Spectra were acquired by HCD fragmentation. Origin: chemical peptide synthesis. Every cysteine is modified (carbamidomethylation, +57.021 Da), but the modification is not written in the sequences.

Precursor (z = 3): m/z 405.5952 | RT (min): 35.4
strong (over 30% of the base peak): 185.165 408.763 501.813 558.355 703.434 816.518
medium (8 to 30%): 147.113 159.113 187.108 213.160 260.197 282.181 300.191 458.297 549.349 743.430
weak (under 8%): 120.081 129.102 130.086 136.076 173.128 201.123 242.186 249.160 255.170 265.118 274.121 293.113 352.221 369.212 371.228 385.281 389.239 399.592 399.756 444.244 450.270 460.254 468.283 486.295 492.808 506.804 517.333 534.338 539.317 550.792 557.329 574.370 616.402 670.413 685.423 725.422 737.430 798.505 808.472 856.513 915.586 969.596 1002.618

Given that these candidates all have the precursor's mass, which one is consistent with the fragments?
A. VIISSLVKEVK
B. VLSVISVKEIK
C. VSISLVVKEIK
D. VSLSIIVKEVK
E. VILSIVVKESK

B (VLSVISVKEIK).

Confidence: 99%
Interpreted peaks:
147.113,y1
260.197,y2
389.239,y3
517.333,y4
616.402,y5
703.434,y6
352.221,y6++
816.518,y7
408.763,y7++
915.586,y8
458.297,y8++
1002.618,y9
501.813,y9++
558.355,y10++
213.160,b2
300.191,b3
129.102,y1-H2O
130.086,y1-NH3
242.186,y2-H2O
371.228,y3-H2O
685.423,y6-H2O
798.505,y7-H2O
399.756,y7-H2O++
492.808,y9-H2O++
549.349,y10-H2O++
282.181,b3-H2O
185.165,a2
399.592,parent-H2O+++
159.113,internal-SV-CO
173.128,internal-LS-CO
187.108,internal-SV
201.123,internal-LS
444.244,internal-SVKE